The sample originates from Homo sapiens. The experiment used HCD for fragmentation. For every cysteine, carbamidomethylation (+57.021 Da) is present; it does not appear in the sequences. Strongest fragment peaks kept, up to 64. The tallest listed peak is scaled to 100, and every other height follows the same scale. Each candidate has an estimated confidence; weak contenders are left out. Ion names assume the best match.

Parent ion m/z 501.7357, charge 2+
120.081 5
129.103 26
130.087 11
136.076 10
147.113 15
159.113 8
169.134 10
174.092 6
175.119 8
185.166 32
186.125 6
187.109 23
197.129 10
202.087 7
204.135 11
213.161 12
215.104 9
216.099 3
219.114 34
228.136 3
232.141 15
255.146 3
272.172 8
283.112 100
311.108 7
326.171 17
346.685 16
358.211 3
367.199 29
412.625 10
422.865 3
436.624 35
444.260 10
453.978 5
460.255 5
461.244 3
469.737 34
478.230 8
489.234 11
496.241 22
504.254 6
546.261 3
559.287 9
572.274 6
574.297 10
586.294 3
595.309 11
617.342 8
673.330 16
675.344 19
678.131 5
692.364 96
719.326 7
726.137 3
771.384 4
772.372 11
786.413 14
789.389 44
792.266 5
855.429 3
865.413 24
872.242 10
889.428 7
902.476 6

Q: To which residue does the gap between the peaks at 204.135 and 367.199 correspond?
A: The spacing comes out at 163.064. That corresponds to tyrosine (Y), residue mass 163.063.

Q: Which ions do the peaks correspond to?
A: 147.113 y1 +K, 204.135 y2 +G, 367.199 y3 +Y, 496.241 y4 +E, 595.309 y5 +V, 692.364 y6 +P, 346.685 y6^2, 855.429 y7 +Y, 311.108 b2 +M[+15.9949]Y, 129.103 y1-H2O, 130.087 y1-NH3, 186.125 y2-H2O, 187.109 y2-NH3, 478.230 y4-H2O, 675.344 y6-NH3, 572.274 b5-CH4SO, 283.112 a2, 469.737 precursor-CH4SO^2, 169.134 internal PV-CO, 197.129 internal PV, 326.171 internal PVE, 489.234 internal YPVE, 546.261 internal PVEYG, 136.076 immonium Y

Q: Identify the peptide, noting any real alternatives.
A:
  M[+15.9949]YPVEYGK - 0.99